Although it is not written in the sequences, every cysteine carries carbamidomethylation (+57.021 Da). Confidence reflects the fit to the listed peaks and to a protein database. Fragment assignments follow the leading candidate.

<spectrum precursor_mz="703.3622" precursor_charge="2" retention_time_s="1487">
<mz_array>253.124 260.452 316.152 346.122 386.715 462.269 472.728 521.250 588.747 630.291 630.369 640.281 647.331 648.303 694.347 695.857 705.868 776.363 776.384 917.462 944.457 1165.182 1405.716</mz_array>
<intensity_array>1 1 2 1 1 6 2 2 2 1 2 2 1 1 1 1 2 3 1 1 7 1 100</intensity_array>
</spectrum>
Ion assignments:
462.269	y4
630.369	y6
648.303	b5
776.363	b6
944.457	b8
472.728	b8^2+
521.250	b9^2+
630.291	b5-H2O
694.347	prec-H2O^2+
1405.716	prec
Candidate peptides:
- RQDFTQPAPFAK [moderate, 80%]
Precursor neutral mass: 1404.710 Da

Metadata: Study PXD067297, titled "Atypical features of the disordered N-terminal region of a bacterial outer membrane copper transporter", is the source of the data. This one is from Caulobacter vibrioides NA1000. Protein digestion was performed with trypsin. The measurements were made on timsTOF Pro.